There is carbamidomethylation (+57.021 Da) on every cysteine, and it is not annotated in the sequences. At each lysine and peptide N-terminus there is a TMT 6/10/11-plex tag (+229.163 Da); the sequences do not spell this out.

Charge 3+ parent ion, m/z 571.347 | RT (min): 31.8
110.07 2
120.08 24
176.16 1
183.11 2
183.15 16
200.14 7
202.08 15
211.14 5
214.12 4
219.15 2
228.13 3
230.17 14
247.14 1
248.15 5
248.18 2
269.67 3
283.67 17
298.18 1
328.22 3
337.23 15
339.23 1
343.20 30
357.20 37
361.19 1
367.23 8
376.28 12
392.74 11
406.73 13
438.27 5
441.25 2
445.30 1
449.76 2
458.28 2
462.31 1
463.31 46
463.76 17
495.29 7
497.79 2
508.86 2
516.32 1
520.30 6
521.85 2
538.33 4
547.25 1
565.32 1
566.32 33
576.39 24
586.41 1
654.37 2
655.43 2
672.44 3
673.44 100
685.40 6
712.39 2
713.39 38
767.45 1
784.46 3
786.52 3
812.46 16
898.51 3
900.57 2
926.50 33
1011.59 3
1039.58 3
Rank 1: HAGAFVNIPISK - tentative; or HAGAFVNIPLSK - tentative
These differ only by I and L, which have the same mass.
Peak annotations (first sequence): 376.28 -> y1 | 463.31 -> y2 | 576.39 -> y3 | 673.44 -> y4 | 337.23 -> y4++ | 786.52 -> y5 | 900.57 -> y6 | 367.23 -> b1 | 438.27 -> b2 | 495.29 -> b3 | 248.15 -> b3++ | 566.32 -> b4 | 283.67 -> b4++ | 713.39 -> b5 | 357.20 -> b5++ | 812.46 -> b6 | 406.73 -> b6++ | 926.50 -> b7 | 463.76 -> b7++ | 1039.58 -> b8 | 520.30 -> b8++ | 445.30 -> y2-H2O | 655.43 -> y4-H2O | 328.22 -> y4-H2O++ | 339.23 -> a1 | 538.33 -> a4 | 685.40 -> a5 | 784.46 -> a6 | 898.51 -> a7 | 1011.59 -> a8 | 183.15 -> int IP-CO | 200.14 -> int NI-CO | 211.14 -> int IP | 214.12 -> int VN | 219.15 -> int FV-CO | 228.13 -> int NI | 247.14 -> int FV | 298.18 -> int PIS | 361.19 -> int FVN | 110.07 -> imm. H | 120.08 -> imm. F | 230.17 -> tag ion

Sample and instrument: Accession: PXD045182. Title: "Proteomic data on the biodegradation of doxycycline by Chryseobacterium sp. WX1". The sample was taken from Chryseobacterium sp. P567. Sample conditions: strain: WX1; material: cells; time: 24 h; medium: doxycycline degradation medium. Digestion enzyme: trypsin. Fragmentation was carried out by HCD, with Orbitrap Exploris 480 as the instrument.